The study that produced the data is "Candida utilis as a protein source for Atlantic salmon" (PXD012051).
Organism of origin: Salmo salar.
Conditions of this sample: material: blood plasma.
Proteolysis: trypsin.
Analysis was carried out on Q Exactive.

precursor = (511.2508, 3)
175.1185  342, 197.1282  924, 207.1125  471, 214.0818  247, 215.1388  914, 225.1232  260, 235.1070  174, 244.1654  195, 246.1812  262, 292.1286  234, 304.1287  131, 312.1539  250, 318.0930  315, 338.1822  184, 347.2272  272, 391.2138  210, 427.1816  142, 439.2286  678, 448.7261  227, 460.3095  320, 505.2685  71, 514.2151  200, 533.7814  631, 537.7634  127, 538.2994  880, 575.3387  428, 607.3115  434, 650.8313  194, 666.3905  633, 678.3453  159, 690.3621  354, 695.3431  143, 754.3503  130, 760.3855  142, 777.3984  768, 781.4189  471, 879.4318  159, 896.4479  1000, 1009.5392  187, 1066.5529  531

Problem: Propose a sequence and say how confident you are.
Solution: SGSSFGIDDKVTYR
Confidence in the match: probable

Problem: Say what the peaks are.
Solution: 175.1185 y1 | 338.1822 y2 | 439.2286 y3 | 538.2994 y4 | 666.3905 y5 | 781.4189 y6 | 391.2138 y6^2+ | 896.4479 y7 | 448.7261 y7^2+ | 1009.5392 y8 | 505.2685 y8^2+ | 1066.5529 y9 | 533.7814 y9^2+ | 607.3115 y10^2+ | 650.8313 y11^2+ | 879.4318 y7-NH3 | 214.0818 b3-H2O | 207.1125 internal SF-CO | 235.1070 internal SF | 292.1286 internal SFG

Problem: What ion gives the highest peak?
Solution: At m/z 896.4479: y7, corresponding to the last 7 residues (DDKVTYR), charge 1+.

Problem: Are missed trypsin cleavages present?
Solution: 1: after K10.

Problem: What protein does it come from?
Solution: C3/C5 convertase (LOC106602980, A0A1S3RH23), residues 172 to 185.